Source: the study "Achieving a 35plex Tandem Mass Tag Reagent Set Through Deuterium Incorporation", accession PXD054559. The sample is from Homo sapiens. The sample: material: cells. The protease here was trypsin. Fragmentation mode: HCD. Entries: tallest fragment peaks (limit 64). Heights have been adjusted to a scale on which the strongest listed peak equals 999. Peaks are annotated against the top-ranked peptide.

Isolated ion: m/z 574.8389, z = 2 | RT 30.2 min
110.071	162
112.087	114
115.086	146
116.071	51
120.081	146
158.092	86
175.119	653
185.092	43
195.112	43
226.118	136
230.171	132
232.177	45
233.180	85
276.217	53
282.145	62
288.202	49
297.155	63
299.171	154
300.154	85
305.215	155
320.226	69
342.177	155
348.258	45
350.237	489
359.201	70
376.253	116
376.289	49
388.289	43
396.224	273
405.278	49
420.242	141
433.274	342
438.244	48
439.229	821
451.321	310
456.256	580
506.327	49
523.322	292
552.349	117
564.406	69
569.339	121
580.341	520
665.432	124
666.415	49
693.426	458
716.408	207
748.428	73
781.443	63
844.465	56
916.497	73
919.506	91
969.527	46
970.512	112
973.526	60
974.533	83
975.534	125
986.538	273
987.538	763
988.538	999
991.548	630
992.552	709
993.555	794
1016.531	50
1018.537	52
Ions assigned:
112.09 → imm R-NH3
120.08 → imm F
158.09 → y1-NH3
175.12 → y1
282.15 → internal-PPS
305.22 → intact tag
342.18 → y3-NH3
359.20 → y3
405.28 → a1
433.27 → b1
438.24 → y4-H2O
439.23 → y4-NH3
456.26 → y4
552.35 → a2
569.34 → y5
580.34 → b2
665.43 → a3
693.43 → b3
716.41 → y6
Candidates:
* (tmtpro)-QFLPPSR (98%)
Molecular formula: C47[13C]7H86N12[15N]2O13 | Monoisotopic mass: 1147.6674 Da | Mass error: -3.6 ppm | Share of listed intensity explained: 37% | Bonds covered: 5 of 6 | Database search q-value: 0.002 | From protein: Protein spire homolog 1 (SPIRE1, Q08AE8) | Residues: 534-540 | Observed mass: 1147.663 Da | Order not shown by the fragments: P5-S6